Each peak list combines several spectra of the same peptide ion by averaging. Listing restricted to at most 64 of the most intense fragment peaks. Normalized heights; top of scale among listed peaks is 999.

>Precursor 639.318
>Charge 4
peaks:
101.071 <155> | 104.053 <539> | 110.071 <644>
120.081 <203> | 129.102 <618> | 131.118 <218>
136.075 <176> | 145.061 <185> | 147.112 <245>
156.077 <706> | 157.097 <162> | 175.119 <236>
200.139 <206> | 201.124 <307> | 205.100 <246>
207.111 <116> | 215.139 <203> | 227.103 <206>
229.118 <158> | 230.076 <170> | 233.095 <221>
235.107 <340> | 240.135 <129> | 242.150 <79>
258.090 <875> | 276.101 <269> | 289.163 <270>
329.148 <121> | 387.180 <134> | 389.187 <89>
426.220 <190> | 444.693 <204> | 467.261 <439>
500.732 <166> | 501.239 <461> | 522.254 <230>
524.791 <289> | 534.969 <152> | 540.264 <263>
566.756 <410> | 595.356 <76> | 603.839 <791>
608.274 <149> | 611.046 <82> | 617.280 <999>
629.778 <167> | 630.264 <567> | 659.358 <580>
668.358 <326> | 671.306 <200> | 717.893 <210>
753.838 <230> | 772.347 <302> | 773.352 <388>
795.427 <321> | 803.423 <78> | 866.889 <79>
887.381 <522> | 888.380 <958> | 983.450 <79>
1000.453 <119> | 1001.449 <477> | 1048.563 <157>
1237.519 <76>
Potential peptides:
1. LC[Carbamidomethyl]HDTFTHPQPTAPEVQKPTLH, probable, 90%
Monoisotopic mass: 2553.2434 Da; Cleavages seen: 7 of 21
Fragment matches:
imm. Q: 101.07
imm. H: 110.07
imm. F: 120.08
y1: 156.08
y4: 467.26
y9²⁺: 524.79
y5: 595.36
y21⁴⁺: 611.05
y12²⁺: 659.36
b13²⁺: 753.84
b15²⁺: 866.89
y9: 1048.56
b10: 1237.52

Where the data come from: The sample under study is from Escherichia coli. Fragmentation was done with HCD.